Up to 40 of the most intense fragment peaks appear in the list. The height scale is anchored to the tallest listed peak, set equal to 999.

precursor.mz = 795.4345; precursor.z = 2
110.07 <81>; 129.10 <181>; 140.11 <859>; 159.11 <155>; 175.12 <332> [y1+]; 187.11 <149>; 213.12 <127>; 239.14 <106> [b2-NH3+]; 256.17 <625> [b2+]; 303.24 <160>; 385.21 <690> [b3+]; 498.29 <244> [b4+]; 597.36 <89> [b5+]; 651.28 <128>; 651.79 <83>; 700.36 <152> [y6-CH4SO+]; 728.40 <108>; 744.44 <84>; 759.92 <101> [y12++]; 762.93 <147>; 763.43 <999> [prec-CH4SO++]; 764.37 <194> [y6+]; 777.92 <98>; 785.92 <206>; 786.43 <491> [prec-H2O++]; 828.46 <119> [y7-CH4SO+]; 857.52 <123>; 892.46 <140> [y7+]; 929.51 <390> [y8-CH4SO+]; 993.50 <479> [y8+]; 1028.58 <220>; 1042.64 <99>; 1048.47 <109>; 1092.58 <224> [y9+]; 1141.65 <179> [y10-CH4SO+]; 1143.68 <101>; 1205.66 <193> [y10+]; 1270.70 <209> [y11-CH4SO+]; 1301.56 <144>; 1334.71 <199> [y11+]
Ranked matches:
1. AK(prop)ELVTKAEM(ox)LER	90%
Modifications: propionylation on K2 and oxidation on M10 | Chemical formula: C68H120N18O23S | Precursor error: +3.1 ppm | Bonds covered: 8 of 12 | Protein match: Melanoma-associated antigen 4 (MAGEA4, P43358) | Protein's organism: Homo sapiens | Residues the ladder does not order: A8-E12

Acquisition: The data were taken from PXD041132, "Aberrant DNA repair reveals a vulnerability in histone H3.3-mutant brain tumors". Sample origin: Homo sapiens. Conditions of this sample: strain: U2OS; material: cells (histone gel bands from total extract). The protease used was trypsin. Instrument used: Q Exactive HF. Fragmentation used: HCD.